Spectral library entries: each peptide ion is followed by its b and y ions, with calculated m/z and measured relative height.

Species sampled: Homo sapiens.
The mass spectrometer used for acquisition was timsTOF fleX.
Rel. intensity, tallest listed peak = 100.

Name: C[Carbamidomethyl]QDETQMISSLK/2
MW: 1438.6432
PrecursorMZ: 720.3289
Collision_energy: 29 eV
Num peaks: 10
289.10 75 b2
347.23 73 y3
434.26 82 y4
533.17 78 b4
678.39 100 y6
806.44 70 y7
893.31 39 b7
1006.40 62 b8
1036.53 66 y9
1151.56 71 y10

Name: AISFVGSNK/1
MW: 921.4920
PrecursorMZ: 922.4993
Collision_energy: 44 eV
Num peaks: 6
405.21 65 y4
518.30 97 b5
651.35 58 y6
662.35 63 b7
738.38 100 y7
776.39 76 b8

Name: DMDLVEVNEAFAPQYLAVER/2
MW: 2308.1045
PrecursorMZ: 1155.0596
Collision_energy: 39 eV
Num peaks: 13
304.16 62 y2
362.10 23 b3
474.27 100 y4
475.19 24 b4
574.25 54 b5
703.30 34 b6
802.37 86 b7
975.53 61 y8
1045.45 65 b9
1046.56 41 y9
1116.49 68 b10
1263.56 58 b11
1334.59 74 b12

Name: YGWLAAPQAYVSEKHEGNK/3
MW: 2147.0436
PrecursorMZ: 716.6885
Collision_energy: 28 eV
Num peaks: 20
221.09 12 b2
407.17 68 b3
520.26 100 b4
584.28 21 y5
591.29 56 b5
662.33 65 b6
695.34 45 y12++
712.37 40 y6
743.87 77 y13++
759.38 33 b7
779.39 57 y14++
814.90 71 y15++
871.45 95 y16++
928.45 25 y8
964.49 42 y17++
993.00 40 y18++
1027.52 17 y9
1190.58 13 y10
1261.62 29 y11
1486.73 17 y13

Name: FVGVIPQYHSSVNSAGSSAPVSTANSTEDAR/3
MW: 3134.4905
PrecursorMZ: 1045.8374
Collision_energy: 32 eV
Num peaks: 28
304.17 45 b3
361.18 41 y3
403.23 36 b4
490.23 60 y4
516.32 40 b5
591.27 42 y5
624.30 73 y12++
678.31 61 y6
746.85 53 y15++
758.38 20 b14++
775.36 24 y16++
792.35 51 y7
863.39 53 y8
865.93 51 b17++
909.44 42 b18++
911.41 77 y19++
944.96 100 b19++
964.43 30 y9
1043.02 98 b21++
1051.47 50 y10
1086.54 55 b22++
1128.58 33 b10
1172.58 64 b24++
1247.59 51 y12
1310.60 63 y26++
1314.68 7 b12
1367.14 31 y27++
1388.16 64 b28++

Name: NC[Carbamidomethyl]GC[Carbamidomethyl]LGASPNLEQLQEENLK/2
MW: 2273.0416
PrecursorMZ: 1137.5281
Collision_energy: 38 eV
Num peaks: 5
275.08 57 b2
605.22 91 b5
632.32 100 y5
733.28 60 b7
820.31 49 b8

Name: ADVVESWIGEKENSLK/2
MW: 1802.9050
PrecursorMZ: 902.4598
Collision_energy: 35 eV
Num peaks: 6
718.41 83 y6
787.36 92 b7
904.47 85 y8
1017.56 87 y9
1203.64 100 y10
1290.67 17 y11

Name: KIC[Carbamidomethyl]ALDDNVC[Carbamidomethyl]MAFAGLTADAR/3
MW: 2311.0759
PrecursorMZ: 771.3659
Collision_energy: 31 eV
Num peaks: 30
323.68 45 y6++
361.18 26 y3
432.22 30 y4
473.25 23 b4
496.76 42 y10++
533.27 69 y5
586.34 25 b5
595.27 44 b10++
642.30 44 y12++
646.35 59 y6
660.79 48 b11++
696.31 81 b12++
701.37 22 b6
703.37 100 y7
769.84 51 b13++
774.41 55 y8
805.36 40 b14++
816.39 33 b7
833.87 38 b15++
890.41 33 b16++
921.48 49 y9
930.43 36 b8
940.94 37 b17++
992.52 25 y10
1029.50 24 b9
1033.97 30 b19++
1123.56 22 y11
1189.53 9 b10
1391.61 24 b12
1609.72 25 b14

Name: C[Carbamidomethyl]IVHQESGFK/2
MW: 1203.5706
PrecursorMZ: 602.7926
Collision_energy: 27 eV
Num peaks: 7
274.12 77 b2
373.19 100 b3
767.35 51 b6
832.39 61 y7
911.40 86 b8
931.46 53 y8
1058.47 48 b9

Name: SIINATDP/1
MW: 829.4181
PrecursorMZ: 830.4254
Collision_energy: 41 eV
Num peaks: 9
231.10 26 y2
314.21 48 b3
332.15 53 y3
428.25 51 b4
499.29 52 b5
517.23 61 y5
600.34 58 b6
630.31 18 y6
715.36 100 b7

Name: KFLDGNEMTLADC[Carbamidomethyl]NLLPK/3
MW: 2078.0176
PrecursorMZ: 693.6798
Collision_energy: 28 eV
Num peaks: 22
244.17 60 y2
357.25 7 y3
430.22 88 y7++
468.22 85 b8++
518.74 84 b9++
522.28 38 y9++
561.30 16 b5
575.28 45 b10++
584.38 83 y5
675.35 47 b6
702.85 68 y12++
744.41 53 y6
759.87 43 y13++
804.39 42 b7
859.43 41 y7
861.89 53 b15++
930.47 100 y8
935.43 36 b8
1036.48 90 b9
1043.56 36 y9
1149.56 50 b10
1335.62 29 b12